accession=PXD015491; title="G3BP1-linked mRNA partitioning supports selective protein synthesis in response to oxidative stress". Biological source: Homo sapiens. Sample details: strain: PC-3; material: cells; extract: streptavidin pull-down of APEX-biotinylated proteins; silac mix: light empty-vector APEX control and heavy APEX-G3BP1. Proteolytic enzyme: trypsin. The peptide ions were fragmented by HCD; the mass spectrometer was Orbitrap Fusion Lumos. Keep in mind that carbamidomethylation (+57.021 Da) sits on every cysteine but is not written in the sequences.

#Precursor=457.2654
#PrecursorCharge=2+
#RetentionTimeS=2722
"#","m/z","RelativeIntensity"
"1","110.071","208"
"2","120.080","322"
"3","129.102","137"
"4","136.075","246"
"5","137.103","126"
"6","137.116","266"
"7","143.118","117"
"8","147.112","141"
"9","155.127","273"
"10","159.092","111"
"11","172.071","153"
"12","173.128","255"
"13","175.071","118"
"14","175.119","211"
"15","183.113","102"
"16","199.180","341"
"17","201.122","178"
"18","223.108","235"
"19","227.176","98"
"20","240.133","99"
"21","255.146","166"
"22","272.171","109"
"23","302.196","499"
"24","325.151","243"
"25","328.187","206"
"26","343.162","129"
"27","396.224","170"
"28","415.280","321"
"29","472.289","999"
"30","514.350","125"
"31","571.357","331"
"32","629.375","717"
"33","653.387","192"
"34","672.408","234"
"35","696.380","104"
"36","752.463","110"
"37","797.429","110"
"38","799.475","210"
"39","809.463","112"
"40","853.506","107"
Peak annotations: 155.127 y1; 302.196 y2; 415.280 y3; 514.350 y4; 629.375 y5; 799.475 y7; 172.071 b2; 137.116 y1-H2O; 328.187 internal LDV; 120.080 immonium F
Ranking:
1. NGLDVLFK(+8.01) (prob. 0.99)
Calculated mass: 912.5160 Da
Precursor error: +0.3 ppm
Share of listed intensity explained: 35%
Bond coverage: 7 of 7
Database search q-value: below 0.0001
Protein's organism: Homo sapiens